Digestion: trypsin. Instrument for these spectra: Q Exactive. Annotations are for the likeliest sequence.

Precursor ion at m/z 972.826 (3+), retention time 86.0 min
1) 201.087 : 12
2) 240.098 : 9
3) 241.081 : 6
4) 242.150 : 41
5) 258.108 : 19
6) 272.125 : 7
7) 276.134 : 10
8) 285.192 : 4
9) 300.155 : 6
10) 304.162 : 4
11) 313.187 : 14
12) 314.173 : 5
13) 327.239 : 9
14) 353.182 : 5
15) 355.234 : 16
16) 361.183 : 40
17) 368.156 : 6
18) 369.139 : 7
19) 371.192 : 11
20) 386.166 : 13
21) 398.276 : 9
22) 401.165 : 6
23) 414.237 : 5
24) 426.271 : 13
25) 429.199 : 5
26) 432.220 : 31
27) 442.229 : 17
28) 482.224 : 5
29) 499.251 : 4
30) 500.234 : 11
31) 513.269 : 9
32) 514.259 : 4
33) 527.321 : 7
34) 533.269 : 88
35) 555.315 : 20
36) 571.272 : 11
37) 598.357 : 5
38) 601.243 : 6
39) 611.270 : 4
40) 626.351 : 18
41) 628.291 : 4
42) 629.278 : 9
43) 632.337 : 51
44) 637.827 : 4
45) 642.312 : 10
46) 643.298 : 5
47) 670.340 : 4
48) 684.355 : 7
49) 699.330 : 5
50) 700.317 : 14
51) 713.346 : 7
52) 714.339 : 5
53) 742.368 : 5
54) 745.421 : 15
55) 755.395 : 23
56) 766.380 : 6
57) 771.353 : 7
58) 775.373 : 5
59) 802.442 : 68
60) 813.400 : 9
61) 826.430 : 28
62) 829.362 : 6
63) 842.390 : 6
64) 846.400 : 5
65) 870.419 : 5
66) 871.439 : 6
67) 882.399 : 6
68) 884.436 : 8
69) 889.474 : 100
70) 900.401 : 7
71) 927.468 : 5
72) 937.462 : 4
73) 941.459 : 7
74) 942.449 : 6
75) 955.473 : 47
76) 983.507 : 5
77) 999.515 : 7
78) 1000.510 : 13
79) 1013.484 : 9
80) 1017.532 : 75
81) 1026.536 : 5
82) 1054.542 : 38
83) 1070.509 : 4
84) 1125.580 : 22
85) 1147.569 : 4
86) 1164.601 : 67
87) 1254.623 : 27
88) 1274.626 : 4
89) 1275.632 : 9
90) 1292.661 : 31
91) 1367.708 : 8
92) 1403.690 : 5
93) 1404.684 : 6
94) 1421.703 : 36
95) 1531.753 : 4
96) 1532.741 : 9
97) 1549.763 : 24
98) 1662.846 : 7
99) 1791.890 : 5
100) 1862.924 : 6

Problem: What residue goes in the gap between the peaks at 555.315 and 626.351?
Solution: Observed 71.036, residue mass 71.037, matched to alanine (A).

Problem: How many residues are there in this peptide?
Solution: Length: 28 residues.

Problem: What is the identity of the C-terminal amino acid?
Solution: Arginine, i.e. R.

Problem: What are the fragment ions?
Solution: 304.162 y(2) +ER, 361.183 y(3) +G, 432.220 y(4) +A, 533.269 y(5) +T, 632.337 y(6) +V, 745.421 y(7) +L, 802.442 y(8) +G, 889.474 y(9) +S, 1017.532 y(10) +Q, 1164.601 y(11) +F, 1292.661 y(12) +Q, 1421.703 y(13) +E, 1549.763 y(14) +Q, 1662.846 y(15) +I, 1791.890 y(16) +E, 1862.924 y(17) +A, 242.150 b(3) +AGI, 355.234 b(4) +I, 426.271 b(5) +A, 555.315 b(6) +E, 626.351 b(7) +A, 755.395 b(8) +E, 826.430 b(9) +A, 955.473 b(10) +E, 1054.542 b(11) +V, 1125.580 b(12) +A, 1254.623 b(13) +E, 1367.708 b(14) +I, 999.515 y(10)-H2O, 1000.510 y(10)-NH3, 1147.569 y(11)-NH3, 1275.632 y(12)-NH3, 637.827 y(12)-H2O 2+, 1403.690 y(13)-H2O, 1404.684 y(13)-NH3, 1531.753 y(14)-H2O, 1532.741 y(14)-NH3, 766.380 y(14)-H2O 2+, 937.462 b(10)-H2O, 327.239 a(4), 398.276 a(5), 527.321 a(6), 598.357 a(7), 927.468 a(10), 1026.536 a(11), 201.087 internal-AE, 240.098 internal-QE-H2O, 258.108 internal-QE, 272.125 internal-AEA, 276.134 internal-QF, 300.155 internal-AEV, 314.173 internal-IAE, 353.182 internal-EIQ-H2O, 368.156 internal-QEQ-H2O, 371.192 internal-EIQ, 386.166 internal-QEQ, 401.165 internal-AEAE, 429.199 internal-EAEV, 442.229 internal-AEIQ, 499.251 internal-IQEQ, 500.234 internal-EIQE

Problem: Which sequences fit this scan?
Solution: AGIIAEAEAEVAEIQEQFQSGLVTAGER
How sure: 0.99

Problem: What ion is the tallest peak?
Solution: mz=889.474; ion=y(9); description=the last 9 residues (SGLVTAGER), charge 1+

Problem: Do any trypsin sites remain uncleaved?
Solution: Count: 0.

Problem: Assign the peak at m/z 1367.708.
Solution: m/z 1367.708 is b(14): the first 14 residues (AGIIAEAEAEVAEI), charge 1+.

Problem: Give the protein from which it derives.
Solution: DNA-directed RNA polymerase subunit beta' (rpoC, Q7N9A3), residues 651 to 678.